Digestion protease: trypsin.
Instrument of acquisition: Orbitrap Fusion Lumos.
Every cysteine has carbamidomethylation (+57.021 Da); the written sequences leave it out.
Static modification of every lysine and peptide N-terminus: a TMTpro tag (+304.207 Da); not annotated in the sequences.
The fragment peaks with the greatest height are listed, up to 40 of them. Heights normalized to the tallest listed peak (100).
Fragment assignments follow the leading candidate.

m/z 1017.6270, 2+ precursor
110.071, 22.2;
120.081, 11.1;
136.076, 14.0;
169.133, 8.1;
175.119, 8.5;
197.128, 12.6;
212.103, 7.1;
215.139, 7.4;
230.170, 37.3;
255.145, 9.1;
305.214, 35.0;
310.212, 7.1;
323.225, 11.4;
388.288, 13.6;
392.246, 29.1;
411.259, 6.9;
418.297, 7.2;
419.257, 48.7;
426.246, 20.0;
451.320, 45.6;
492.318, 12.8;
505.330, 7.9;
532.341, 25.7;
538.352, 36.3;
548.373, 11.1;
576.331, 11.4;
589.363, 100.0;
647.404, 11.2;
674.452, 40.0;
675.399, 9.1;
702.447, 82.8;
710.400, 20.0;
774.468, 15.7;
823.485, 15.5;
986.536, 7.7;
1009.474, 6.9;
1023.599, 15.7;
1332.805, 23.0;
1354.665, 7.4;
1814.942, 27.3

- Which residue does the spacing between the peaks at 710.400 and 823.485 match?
  The two peaks differ by 113.085; this matches leucine or isoleucine (L/I), residue mass 113.084.

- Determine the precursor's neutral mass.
  Take the m/z, subtract 1.00728, multiply what remains by 2, and you get 2033.239 Da.

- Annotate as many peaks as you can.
  451.32 is y1 +K; 538.35 is y2 +S; 710.40 is y4 +GD; 823.49 is y5 +L; 1023.60 is y7 +TV; 1332.81 is y10 +PVI; 419.26 is b1 +N; 532.34 is b2 +L; 589.36 is b3 +G; 702.45 is b4 +I; 674.45 is a4; 169.13 is int(PV-CO); 197.13 is int(PV); 215.14 is int(IT); 310.21 is int(IPV); 411.26 is int(PVIT); 305.21 is cleaved tag

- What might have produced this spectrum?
  * NLGIPVITVLGDSK [99%]